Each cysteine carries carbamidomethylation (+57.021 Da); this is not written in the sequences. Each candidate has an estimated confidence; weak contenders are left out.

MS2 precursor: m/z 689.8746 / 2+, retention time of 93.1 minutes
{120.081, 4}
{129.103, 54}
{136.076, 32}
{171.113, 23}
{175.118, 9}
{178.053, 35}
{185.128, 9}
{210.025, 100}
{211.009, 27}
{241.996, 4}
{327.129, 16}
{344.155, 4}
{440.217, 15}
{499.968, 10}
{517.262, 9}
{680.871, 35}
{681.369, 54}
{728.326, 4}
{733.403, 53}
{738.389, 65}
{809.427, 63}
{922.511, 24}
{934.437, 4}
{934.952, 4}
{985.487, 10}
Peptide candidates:
  QSGALLAGPPSPGAR [90%]
Formula: C59H99N19O19
Precursor mass error: -1.3 ppm
Matched intensity: 44%
Backbone bonds with an ion: 6 of 14
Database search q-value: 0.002
Organism: Pseudomonas putida
Measured neutral mass: 1377.735 Da
Order not fixed by the main ion series: Q1-A4, P9-A14
Peaks accounted for:
y1 175.118
internal-AL 185.128
b4-NH3 327.129
b4 344.155
b5-NH3 440.217
parent-H2O^2 680.871
y7 681.369
y8 738.389
y9 809.427
y10 922.511

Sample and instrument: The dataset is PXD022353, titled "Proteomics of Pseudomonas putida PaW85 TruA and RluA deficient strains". Taxonomy: Pseudomonas putida KT2440. Sample details: strain: PaW85 (KT2440 isogenic); material: whole cells; genotype: wild type; medium: M9 glucose + casamino acids; time: mid-log phase. The sample was digested using trypsin. Spectra were acquired on LTQ Orbitrap XL.